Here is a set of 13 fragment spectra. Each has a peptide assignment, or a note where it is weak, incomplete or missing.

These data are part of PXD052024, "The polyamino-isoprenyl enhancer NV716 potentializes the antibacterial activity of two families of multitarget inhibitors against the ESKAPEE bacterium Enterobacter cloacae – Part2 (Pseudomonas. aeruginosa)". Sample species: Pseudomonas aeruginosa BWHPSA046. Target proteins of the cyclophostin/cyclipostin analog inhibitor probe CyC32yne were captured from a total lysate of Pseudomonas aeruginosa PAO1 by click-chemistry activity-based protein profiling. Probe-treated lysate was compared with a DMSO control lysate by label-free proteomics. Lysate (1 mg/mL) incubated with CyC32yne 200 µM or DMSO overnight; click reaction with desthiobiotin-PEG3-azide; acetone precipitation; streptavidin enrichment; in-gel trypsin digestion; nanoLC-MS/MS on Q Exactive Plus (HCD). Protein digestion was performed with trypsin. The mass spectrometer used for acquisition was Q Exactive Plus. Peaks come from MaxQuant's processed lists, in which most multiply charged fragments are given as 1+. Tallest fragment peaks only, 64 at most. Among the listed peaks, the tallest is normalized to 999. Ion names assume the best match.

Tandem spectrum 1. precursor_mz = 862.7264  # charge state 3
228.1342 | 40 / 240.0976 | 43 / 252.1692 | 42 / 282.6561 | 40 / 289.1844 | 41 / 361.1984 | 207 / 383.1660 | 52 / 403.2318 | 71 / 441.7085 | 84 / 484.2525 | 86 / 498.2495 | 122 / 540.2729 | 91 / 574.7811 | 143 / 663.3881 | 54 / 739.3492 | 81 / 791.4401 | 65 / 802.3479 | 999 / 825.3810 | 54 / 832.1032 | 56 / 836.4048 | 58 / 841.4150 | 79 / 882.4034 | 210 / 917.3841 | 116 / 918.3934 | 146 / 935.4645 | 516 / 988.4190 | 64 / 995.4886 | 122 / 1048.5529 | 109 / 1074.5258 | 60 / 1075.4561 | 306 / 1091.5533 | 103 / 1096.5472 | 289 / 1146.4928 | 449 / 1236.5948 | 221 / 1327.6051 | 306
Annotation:
int(GGI)	228.1342
y2	361.1984
b3	383.1660
b9 2+	441.7085
b10 2+	498.2495
y6	802.3479
b8	825.3810
b9	882.4034
y7	917.3841
y8	988.4190
b10	995.4886
y9	1075.4561
b11	1096.5472
y10	1146.4928
b13	1327.6051
Peptide matches:
  SH(+57.02)TVSAQGGITC(+57.02)AIASADPNDDWR	about even
  (+57.02)-SHTVSAQGGITC(+57.02)AIASADPNDDWR	less likely

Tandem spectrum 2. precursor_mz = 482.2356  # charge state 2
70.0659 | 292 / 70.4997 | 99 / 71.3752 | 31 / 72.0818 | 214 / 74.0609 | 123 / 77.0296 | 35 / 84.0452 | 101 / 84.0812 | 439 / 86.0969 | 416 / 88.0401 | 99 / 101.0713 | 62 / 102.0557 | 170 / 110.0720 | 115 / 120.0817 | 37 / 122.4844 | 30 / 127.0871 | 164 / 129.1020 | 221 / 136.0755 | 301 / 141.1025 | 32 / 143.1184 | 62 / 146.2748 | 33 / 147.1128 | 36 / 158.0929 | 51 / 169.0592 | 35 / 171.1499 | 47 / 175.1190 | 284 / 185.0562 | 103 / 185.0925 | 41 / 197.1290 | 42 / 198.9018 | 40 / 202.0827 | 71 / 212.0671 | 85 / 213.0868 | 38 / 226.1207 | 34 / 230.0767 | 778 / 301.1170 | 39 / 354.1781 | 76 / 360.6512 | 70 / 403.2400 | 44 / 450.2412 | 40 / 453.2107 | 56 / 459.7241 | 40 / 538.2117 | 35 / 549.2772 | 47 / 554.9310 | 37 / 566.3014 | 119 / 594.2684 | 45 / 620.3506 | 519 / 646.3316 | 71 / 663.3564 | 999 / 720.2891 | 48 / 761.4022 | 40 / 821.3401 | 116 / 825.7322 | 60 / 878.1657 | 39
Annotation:
imm P	70.0659
a1	88.0401
imm Y	136.0755
y1-NH3	158.0929
y1	175.1190
a2	202.0827
b2-H2O	212.0671
b2	230.0767
b3	301.1170
y3	403.2400
y4-NH3	549.2772
y4	566.3014
y5-NH3	646.3316
y5	663.3564
Peptide matches:
  DNAPYK(+43.01)GR	highly likely
Cleavages seen: 5 of 7
Protein: Elongation factor 4 (lepA, Q9I5G8)
Species: Pseudomonas aeruginosa
Order not shown by the fragments: D1-N2, K6-G7

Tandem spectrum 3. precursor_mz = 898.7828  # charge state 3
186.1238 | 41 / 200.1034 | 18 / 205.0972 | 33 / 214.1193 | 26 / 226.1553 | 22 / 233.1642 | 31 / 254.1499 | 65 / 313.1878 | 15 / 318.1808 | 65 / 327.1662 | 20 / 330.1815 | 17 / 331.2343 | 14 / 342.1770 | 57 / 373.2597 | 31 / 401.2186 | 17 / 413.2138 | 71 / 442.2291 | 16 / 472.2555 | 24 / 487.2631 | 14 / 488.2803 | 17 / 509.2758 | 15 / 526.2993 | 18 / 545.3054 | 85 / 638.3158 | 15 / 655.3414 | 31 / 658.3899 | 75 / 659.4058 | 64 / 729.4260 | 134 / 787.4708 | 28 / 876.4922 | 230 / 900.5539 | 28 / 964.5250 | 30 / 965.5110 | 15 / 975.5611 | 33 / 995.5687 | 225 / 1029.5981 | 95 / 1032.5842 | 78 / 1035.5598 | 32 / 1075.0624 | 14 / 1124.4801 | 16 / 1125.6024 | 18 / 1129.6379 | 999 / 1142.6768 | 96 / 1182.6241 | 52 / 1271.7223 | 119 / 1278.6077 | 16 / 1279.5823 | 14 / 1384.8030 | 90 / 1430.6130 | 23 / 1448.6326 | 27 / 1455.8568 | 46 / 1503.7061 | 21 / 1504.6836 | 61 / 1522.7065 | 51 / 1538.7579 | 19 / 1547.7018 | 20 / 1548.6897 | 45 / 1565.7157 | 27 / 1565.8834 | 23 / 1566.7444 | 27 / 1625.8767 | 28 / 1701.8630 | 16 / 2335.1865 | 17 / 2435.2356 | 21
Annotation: nothing assigned
Peptide matches: unassigned

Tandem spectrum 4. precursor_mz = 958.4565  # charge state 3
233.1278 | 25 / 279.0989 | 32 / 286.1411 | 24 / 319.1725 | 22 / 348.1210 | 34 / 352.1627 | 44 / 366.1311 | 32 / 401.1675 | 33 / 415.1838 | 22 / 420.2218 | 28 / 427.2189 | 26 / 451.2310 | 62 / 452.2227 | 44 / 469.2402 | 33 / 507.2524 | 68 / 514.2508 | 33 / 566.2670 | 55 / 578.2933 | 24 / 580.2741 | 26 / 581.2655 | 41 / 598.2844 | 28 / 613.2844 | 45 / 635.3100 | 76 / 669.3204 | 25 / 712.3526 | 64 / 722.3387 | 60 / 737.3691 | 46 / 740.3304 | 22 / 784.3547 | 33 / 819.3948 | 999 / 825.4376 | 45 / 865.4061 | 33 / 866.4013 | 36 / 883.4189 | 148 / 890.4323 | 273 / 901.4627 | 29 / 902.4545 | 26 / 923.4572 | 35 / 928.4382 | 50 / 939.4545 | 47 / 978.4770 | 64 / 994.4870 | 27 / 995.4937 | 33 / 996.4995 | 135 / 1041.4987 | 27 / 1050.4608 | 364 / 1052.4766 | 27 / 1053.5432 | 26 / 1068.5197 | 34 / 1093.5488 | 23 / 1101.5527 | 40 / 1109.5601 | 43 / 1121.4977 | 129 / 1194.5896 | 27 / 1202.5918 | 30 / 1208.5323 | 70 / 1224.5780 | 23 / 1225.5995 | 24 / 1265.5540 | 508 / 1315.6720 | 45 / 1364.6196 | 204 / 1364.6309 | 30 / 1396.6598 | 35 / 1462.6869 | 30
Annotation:
int(ADV)	286.1411
y3	319.1725
b4-H2O	352.1627
int(LDN(+0.98)G)	401.1675
int(VEAD)	415.1838
y4	420.2218
int(PTVE)	427.2189
b5-H2O	451.2310
b5	469.2402
y5	507.2524
y6	578.2933
b6-H2O	580.2741
b6	598.2844
int(PTVEAD)	613.2844
y7	635.3100
b7	669.3204
y8	722.3387
b8	784.3547
y9	819.3948
b9-H2O	865.4061
b9	883.4189
y10	890.4323
y29 3+	939.4545
b10	996.4995
y11	1050.4608
y12	1121.4977
y13	1208.5323
y14	1265.5540
y15	1364.6196
b14	1396.6598
Peptide matches:
  GNPTVEADVILDN(+0.98)GIVGSAC(+57.02)APSGASTGSR	more likely than not

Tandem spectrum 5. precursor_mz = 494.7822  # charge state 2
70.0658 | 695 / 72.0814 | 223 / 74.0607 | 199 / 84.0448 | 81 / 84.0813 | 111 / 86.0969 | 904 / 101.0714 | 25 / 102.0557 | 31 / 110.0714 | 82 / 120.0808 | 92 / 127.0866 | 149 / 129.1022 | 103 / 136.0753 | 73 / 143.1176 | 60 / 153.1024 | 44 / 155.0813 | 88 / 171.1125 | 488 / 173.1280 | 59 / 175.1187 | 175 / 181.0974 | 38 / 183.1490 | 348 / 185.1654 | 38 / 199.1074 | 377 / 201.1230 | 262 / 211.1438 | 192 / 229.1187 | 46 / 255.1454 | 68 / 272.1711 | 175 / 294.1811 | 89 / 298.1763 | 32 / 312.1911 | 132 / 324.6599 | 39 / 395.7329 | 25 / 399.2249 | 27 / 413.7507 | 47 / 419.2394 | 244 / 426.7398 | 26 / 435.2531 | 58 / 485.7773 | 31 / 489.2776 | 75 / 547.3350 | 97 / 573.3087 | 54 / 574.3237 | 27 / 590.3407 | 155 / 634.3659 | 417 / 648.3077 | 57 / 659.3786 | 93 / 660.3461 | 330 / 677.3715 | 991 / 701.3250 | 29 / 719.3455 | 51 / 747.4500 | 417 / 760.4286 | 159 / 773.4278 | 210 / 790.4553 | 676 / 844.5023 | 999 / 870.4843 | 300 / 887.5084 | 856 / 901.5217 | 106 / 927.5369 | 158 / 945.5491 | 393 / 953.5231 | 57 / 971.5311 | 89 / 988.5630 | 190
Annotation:
imm P	70.0658
a1	74.0607
imm L/I	86.0969
imm F	120.0808
a2	171.1125
int(LS-CO)	173.1280
y1	175.1187
b2-H2O	181.0974
int(PL-CO)	183.1490
b2	199.1074
int(LS)	201.1230
int(PL)	211.1438
y2-NH3	255.1454
y2	272.1711
b3-H2O	294.1811
int(PLS)	298.1763
b3	312.1911
y6 2+	395.7329
b4	399.2249
y3	419.2394
y7-H2O 2+	435.2531
parent-H2O 2+	485.7773
y4-NH3	573.3087
y4	590.3407
y5-NH3	660.3461
y5	677.3715
y6-NH3	773.4278
y6	790.4553
y7-NH3	870.4843
y7	887.5084
Peptide matches:
  TPLSK(+43.01)FPR	highly likely
Cleavages seen: 7 of 7
Protein: DNA gyrase subunit A (gyrA, P48372)
Species: Pseudomonas aeruginosa
Order not shown by the fragments: none

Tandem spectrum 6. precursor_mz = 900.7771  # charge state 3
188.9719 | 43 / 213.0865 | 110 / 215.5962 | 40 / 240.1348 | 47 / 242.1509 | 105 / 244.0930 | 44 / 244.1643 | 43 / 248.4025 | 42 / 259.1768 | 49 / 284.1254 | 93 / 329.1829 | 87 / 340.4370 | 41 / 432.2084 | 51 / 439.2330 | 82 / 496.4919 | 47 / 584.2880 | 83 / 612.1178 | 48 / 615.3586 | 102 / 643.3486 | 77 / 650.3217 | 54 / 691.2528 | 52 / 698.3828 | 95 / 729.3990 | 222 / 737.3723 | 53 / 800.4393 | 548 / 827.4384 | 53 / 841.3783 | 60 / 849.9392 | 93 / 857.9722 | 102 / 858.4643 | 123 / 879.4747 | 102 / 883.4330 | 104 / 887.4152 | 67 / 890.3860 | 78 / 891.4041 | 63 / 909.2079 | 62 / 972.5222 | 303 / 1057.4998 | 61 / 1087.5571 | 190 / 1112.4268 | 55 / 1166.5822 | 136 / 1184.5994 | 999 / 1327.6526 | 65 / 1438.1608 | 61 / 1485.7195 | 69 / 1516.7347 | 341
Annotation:
int(DP)	213.0865
b3	242.1509
int(PDA)	284.1254
int(QSL)	329.1829
b5-H2O	439.2330
y12-NH3 2+	584.2880
y6	615.3586
y13 2+	650.3217
b7	698.3828
y7	729.3990
y8	800.4393
y10	972.5222
y20-NH3 2+	1057.4998
y11	1087.5571
y12-H2O	1166.5822
y12	1184.5994
b14	1516.7347
Peptide matches:
  IGAQSLQKPAEYDDPDATANANLAAR	highly likely
Cleavages seen: 9 of 25
Protein: Type VI secretion system sheath protein TssC1 (tssC1, Q9I748)
Species: Pseudomonas aeruginosa
Peptide ends: one end was not made by the enzyme
Order not shown by the fragments: I1-A3, Q4-Q7, K8-D13, A17-T18, A21-R26

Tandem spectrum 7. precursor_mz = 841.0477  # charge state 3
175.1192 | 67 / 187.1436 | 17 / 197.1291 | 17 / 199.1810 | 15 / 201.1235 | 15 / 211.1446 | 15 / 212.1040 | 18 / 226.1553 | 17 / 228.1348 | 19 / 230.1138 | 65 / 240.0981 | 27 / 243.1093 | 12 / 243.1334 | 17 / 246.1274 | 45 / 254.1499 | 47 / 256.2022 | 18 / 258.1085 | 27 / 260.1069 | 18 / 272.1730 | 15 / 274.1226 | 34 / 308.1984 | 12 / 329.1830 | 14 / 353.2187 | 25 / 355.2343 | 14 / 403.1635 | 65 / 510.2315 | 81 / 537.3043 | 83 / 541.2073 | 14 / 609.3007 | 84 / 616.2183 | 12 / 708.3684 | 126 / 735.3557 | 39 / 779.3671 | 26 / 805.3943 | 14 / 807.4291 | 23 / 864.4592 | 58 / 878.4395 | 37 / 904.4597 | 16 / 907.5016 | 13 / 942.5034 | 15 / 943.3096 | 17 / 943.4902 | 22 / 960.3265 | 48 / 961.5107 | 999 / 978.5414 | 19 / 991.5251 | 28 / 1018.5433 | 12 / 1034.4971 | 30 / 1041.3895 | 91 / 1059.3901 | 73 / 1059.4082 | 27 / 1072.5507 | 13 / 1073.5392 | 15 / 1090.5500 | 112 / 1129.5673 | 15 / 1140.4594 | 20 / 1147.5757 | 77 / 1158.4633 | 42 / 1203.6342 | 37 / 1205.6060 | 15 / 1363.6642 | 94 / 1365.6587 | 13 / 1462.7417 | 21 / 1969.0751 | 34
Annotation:
y1	175.1192
a2	230.1138
b2-H2O	240.0981
int(LE)	243.1334
int(C(+57.02)L-CO)	246.1274
int(PGV)	254.1499
b2	258.1085
int(VC(+57.02))	260.1069
int(C(+57.02)L)	274.1226
int(PGVV)	353.2187
int(GVVV)	355.2343
int(C(+57.02)LE)	403.1635
y4	510.2315
b4-H2O	541.2073
y5	609.3007
y6	708.3684
y7	807.4291
y8	864.4592
b8-NH3	943.3096
y9-H2O	943.4902
b8	960.3265
y9	961.5107
b9-H2O	1041.3895
b9	1059.4082
y10-H2O	1072.5507
y10-NH3	1073.5392
y10	1090.5500
b10-H2O	1140.4594
b10	1158.4633
y11	1203.6342
y12	1363.6642
y13	1462.7417
Peptide matches:
  EQWDDGNN(+0.98)VVC(+57.02)LEPGVVVGYDR	about even
  EQWDDGN(+0.98)NVVC(+57.02)LEPGVVVGYDR	less likely
Protein: Arginine deiminase (arcA, P13981)
Species: Pseudomonas aeruginosa

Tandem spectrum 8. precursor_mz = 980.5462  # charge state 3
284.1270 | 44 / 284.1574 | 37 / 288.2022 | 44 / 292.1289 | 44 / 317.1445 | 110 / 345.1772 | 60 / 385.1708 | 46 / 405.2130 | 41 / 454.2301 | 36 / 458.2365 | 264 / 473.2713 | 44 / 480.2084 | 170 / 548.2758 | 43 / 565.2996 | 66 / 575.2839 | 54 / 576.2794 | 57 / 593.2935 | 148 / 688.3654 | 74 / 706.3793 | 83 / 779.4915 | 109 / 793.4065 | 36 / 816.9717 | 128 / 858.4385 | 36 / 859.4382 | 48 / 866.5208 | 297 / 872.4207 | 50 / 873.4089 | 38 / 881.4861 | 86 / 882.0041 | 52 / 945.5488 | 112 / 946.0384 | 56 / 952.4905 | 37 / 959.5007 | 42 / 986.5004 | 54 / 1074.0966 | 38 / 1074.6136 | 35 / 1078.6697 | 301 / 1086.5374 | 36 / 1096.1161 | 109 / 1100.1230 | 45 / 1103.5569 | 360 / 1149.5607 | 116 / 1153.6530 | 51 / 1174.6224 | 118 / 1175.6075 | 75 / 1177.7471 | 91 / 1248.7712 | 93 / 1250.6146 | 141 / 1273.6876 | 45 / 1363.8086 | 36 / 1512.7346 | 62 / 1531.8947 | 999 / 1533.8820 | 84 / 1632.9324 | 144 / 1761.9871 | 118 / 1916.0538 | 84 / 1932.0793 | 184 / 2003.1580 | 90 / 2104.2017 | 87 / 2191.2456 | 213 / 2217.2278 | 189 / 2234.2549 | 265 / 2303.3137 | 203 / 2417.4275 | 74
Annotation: nothing assigned
Peptide matches: none found

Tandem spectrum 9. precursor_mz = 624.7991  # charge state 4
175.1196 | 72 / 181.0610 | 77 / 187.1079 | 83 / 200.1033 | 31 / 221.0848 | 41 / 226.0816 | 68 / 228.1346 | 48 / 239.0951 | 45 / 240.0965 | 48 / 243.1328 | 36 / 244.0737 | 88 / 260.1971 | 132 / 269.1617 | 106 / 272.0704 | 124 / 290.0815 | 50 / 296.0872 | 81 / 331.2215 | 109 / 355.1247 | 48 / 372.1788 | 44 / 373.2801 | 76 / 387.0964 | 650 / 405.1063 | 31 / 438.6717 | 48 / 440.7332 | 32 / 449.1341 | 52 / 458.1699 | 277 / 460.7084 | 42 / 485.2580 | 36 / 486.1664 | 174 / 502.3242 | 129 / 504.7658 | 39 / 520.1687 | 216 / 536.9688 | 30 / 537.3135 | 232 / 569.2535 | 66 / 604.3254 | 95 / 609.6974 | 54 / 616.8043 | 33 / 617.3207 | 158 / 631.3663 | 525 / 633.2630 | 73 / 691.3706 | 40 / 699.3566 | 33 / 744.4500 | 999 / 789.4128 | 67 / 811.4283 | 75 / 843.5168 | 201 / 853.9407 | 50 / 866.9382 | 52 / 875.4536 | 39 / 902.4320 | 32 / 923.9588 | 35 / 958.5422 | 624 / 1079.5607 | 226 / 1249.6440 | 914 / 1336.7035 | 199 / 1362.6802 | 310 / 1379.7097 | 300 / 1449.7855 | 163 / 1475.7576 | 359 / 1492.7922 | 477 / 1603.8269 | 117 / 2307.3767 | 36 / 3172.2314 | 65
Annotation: nothing assigned
Peptide matches: no confident match

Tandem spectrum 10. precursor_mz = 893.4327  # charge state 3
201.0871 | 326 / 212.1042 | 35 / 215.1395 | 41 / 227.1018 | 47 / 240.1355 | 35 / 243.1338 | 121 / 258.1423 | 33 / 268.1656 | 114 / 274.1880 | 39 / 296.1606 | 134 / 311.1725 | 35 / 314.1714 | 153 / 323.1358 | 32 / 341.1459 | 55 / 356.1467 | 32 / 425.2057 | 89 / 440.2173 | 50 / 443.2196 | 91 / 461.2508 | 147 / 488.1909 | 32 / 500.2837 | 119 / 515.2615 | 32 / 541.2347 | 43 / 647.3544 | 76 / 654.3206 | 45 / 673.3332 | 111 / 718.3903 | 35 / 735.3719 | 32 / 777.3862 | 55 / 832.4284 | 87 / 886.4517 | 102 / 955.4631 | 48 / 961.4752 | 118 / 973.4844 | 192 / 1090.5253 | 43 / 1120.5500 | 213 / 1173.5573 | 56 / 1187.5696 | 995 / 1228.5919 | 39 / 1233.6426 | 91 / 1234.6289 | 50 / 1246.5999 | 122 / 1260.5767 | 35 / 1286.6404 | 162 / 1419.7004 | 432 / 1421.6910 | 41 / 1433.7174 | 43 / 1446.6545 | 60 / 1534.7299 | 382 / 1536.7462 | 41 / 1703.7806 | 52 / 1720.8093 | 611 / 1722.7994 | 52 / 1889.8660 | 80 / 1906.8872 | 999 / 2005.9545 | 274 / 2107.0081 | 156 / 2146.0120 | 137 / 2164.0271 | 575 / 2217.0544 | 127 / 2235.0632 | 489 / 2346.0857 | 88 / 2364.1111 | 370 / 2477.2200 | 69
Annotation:
b2	201.0871
int(IE-CO)	215.1395
int(IE)	243.1338
y2-NH3	258.1423
b3-H2O	296.1606
b3	314.1714
b4-H2O	425.2057
y3	461.2508
int(WWD)	488.1909
y5	673.3332
y7	886.4517
y8	973.4844
y9	1120.5500
y20-H2O 2+	1173.5573
y10	1233.6426
y12	1419.7004
y13	1534.7299
y14-NH3	1703.7806
y14	1720.8093
y15-NH3	1889.8660
y15	1906.8872
y16	2005.9545
y17	2107.0081
y18-H2O	2146.0120
y18	2164.0271
y19	2235.0632
y20-H2O	2346.0857
y20	2364.1111
Peptide matches:
  EAIEAGTVWWDGELFSGRPDWQK at M+1	almost certain
Cleavages seen: 16 of 22
Order not shown by the fragments: E1-A2, G12-E13, G17-R18, P19-D20, W21-K23

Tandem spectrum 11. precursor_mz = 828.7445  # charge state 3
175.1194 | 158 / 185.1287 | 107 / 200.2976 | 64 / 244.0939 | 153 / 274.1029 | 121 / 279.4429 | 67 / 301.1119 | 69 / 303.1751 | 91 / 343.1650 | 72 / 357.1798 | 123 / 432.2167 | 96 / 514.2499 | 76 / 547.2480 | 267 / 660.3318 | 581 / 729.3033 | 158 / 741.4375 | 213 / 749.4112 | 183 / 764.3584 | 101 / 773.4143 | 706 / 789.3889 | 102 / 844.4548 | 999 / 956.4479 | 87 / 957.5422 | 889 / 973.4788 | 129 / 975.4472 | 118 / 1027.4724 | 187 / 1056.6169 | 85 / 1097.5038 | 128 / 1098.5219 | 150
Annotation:
y1	175.1194
b2	185.1287
int(DQ)	244.0939
int(SAD)	274.1029
y2	303.1751
b3	357.1798
y3	432.2167
y4	547.2480
y5	660.3318
b6	729.3033
y6	773.4143
y7	844.4548
b8	956.4479
y8	957.5422
b9	1027.4724
y9	1056.6169
Peptide matches:
  AID(+57.02)EDQLNASADQVIALIDEQR	less likely
  AID(+57.02)EDQLNASADQVIALLDEQR	less likely
  (+57.02)-AIDEDQLNASADQVIALIDEQR	less likely

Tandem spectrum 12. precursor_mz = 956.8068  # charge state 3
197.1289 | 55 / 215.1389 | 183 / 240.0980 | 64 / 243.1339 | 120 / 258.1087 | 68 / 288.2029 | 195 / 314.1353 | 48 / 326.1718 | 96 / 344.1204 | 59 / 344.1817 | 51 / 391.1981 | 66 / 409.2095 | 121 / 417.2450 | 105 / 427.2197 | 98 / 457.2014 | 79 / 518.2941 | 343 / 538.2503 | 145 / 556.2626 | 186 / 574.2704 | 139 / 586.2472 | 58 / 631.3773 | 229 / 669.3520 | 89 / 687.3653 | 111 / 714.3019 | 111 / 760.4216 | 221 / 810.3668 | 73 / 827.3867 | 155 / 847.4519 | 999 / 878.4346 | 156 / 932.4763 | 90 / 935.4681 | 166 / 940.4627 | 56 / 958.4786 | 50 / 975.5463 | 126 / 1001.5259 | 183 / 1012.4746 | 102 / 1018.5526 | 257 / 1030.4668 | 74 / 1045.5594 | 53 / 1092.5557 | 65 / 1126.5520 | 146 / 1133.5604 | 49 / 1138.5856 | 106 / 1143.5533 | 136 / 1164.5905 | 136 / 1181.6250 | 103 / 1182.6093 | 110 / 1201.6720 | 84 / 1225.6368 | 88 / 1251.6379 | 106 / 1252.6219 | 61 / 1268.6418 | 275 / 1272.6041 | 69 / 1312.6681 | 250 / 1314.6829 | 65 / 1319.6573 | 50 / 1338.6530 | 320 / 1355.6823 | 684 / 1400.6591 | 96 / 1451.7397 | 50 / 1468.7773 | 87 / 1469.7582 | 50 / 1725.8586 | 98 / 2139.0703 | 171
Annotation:
a2	215.1389
int(EQ-H2O)	240.0980
b2	243.1339
int(EQ)	258.1087
y2	288.2029
b3-H2O	326.1718
int(DNN)	344.1204
b3	344.1817
y3	417.2450
b4-H2O	427.2197
int(IDNN)	457.2014
y4	518.2941
b5-H2O	556.2626
b5	574.2704
y5	631.3773
b6-H2O	669.3520
y6	760.4216
y7	847.4519
y8-NH3	1001.5259
y8	1018.5526
b9	1030.4668
b10	1143.5533
y9-NH3	1164.5905
y9	1181.6250
y10	1268.6418
b11	1272.6041
y11-NH3	1338.6530
y11	1355.6823
b12	1400.6591
y12-NH3	1451.7397
y12	1468.7773
y14	1725.8586
Peptide matches:
  ELTTEIDNNIEQISSYK(+43.01)SEITELR	highly likely
Cleavages seen: 17 of 23
Protein: Keratin, type I cytoskeletal 10 (KRT10, P13645)
Species: Homo sapiens
Order not shown by the fragments: E1-L2, T4-E5, I6-N9, L23-R24

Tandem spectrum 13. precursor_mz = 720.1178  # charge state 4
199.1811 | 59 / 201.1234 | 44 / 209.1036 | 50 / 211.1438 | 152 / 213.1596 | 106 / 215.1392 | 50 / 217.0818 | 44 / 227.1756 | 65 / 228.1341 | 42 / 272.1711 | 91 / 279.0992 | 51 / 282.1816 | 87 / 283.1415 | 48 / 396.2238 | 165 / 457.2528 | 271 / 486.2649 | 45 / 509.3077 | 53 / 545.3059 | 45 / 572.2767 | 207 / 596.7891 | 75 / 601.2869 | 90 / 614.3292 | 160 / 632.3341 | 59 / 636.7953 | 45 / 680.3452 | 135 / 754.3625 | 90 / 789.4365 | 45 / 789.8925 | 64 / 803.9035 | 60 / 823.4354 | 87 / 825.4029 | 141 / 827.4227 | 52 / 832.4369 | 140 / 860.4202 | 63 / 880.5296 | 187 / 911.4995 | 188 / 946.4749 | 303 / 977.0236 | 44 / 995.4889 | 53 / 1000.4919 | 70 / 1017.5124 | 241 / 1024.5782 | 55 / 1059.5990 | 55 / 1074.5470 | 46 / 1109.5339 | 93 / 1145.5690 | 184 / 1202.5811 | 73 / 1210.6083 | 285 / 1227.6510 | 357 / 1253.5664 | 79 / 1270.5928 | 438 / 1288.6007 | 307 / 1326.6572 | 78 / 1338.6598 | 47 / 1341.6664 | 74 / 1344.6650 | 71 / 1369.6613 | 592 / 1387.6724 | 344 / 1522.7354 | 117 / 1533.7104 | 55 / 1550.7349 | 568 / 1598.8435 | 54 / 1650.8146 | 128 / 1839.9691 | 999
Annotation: nothing assigned
Peptide matches: no peptide assigned